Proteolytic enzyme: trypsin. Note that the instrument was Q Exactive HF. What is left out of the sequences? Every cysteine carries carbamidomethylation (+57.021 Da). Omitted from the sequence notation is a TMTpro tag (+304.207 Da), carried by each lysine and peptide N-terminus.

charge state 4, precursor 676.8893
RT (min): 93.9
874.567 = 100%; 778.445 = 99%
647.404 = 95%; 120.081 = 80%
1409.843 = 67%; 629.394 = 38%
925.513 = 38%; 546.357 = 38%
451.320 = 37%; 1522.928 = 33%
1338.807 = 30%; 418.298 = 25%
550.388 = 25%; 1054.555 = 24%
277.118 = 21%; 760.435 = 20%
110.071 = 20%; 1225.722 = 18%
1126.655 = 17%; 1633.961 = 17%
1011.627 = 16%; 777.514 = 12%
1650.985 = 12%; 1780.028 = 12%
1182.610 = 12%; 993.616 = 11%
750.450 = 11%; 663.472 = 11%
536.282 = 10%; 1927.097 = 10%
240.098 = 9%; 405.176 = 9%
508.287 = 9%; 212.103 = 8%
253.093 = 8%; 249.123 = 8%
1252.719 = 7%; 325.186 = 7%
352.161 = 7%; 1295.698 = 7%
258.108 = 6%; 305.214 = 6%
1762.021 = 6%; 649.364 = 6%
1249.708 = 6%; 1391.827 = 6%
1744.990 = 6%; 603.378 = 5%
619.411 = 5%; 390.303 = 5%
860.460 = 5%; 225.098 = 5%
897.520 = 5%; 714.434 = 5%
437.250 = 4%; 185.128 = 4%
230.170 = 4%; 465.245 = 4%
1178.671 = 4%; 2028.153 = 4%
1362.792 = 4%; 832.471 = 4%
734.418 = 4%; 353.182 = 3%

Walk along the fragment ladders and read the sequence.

At charge 4+, a precursor m/z of 676.8893 gives a neutral mass of 2703.528 Da.

y-ion series, C-terminus onward, starting at 19.018 (water plus a proton):
y1 451.320: +432.302 = K(+304.21)
y2 550.388: +99.068 = V
y3 663.472: +113.084 = L/I
y4 777.514: +114.042 = N
y5 874.567: +97.053 = P
y6 1011.627: +137.060 = H
y7 1126.655: +115.028 = D
y8 1225.722: +99.067 = V
y9 1338.807: +113.085 = L/I
y10 1409.843: +71.036 = A
y11 1522.928: +113.085 = L/I
y12 1650.985: +128.057 = Q
y13 1780.028: +129.043 = E
y14 1927.097: +147.069 = F
From the end of the y ladder to the whole peptide (MH+): 777.44 = a stretch of undetermined residues

b-ion series, N-terminus onward, starting at 1.007 (a proton):
b1 418.298: +417.291 = L/I with the terminal +304.21
b2 546.357: +128.059 = Q
b3 647.404: +101.047 = T
b4 778.445: +131.041 = M
b5 925.513: +147.068 = F
b6 1054.555: +129.042 = E
b7 1182.610: +128.055 = Q
b8 1295.698: +113.088 = L/I

Match = IQTMFEQLALVDHPNIVK, mass (calc.) = 2703.528 Da. Telling L from I takes more than these masses.

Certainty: 99%
Assigned peaks: 874.567 -> y5 | 778.445 -> b4 | 647.404 -> b3 | 120.081 -> immonium F | 1409.843 -> y10 | 629.394 -> b3-H2O | 925.513 -> b5 | 546.357 -> b2 | 451.320 -> y1 | 1522.928 -> y11 | 1338.807 -> y9 | 418.298 -> b1 | 550.388 -> y2 | 1054.555 -> b6 | 277.118 -> int. FE | 760.435 -> b4-H2O | 110.071 -> immonium H | 1225.722 -> y8 | 1126.655 -> y7 | 1633.961 -> y12-NH3 | 1011.627 -> y6 | 777.514 -> y4 | 1650.985 -> y12 | 1780.028 -> y13 | 1182.610 -> b7 | 750.450 -> a4 | 663.472 -> y3 | 1927.097 -> y14 | 240.098 -> int. EQ-H2O | 405.176 -> int. FEQ | 212.103 -> int. PN | 253.093 -> int. DH | 249.123 -> int. FE-CO | 325.186 -> int. PNI | 352.161 -> int. VDH | 1295.698 -> b8 | 258.108 -> int. EQ | 305.214 -> tag ion | 1762.021 -> y13-H2O | 1391.827 -> y10-H2O | 619.411 -> a3 | 390.303 -> a1 | 225.098 -> int. DH-CO | 897.520 -> a5 | 185.128 -> int. LA | 465.245 -> int. LVDH